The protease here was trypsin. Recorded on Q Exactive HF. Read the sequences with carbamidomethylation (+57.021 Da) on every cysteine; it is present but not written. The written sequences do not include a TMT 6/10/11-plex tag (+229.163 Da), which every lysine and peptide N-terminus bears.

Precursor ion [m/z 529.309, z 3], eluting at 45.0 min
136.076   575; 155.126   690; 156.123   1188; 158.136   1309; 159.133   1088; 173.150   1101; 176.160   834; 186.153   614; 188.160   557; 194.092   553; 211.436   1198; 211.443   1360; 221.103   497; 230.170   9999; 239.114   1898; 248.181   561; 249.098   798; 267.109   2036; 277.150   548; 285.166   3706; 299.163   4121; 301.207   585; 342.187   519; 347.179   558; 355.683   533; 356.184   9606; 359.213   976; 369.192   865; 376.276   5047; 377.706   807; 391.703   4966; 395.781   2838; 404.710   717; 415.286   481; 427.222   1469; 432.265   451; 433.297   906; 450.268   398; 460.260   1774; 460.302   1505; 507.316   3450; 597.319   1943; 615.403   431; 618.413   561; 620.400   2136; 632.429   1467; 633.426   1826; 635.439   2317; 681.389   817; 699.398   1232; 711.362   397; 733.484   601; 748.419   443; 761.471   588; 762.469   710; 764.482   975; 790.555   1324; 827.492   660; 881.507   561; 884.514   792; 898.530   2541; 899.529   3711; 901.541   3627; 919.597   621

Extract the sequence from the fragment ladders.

The precursor ion (m/z 529.309, charge 3+) has a neutral mass of 1584.905 Da.

The y-ion series, read from the C-terminus, with a start of 19.018 (water plus a proton):
y1 376.276: +357.258 = K(+229.16)
y2 507.316: +131.040 = M
y3 620.400: +113.084 = L/I
y4 733.484: +113.084 = L/I
Gap between the last y ion and the whole peptide (MH+): 852.43 = a gap of unknown composition

Stepping through the b ions from the N-terminus, beginning from a proton (1.007):
b1 359.213: +358.206 = E with the terminal +229.16
b2 460.260: +101.047 = T
b3 597.319: +137.059 = H
b4 711.362: +114.043 = N

b 711.362 plus y 733.484 differs from the neutral mass plus two protons by 142.07 = a gap consistent with A + A

Together the steps give ETHN<gap 142.07>LLMK, with each open stretch written as its mass. L stands for leucine or isoleucine, which have the same mass.

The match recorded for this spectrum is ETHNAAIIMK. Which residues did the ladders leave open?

Gap 142.07 -> AA (142.074)
The peptide's calculated mass is 1584.906 Da.

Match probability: 0.99
Peak labels:
376.276 y1
507.316 y2
620.400 y3
733.484 y4
359.213 b1
460.260 b2
597.319 b3
299.163 b3++
711.362 b4
356.184 b4++
391.703 b5++
427.222 b6++
347.179 b4-H2O++
432.265 a2
230.170 whole tag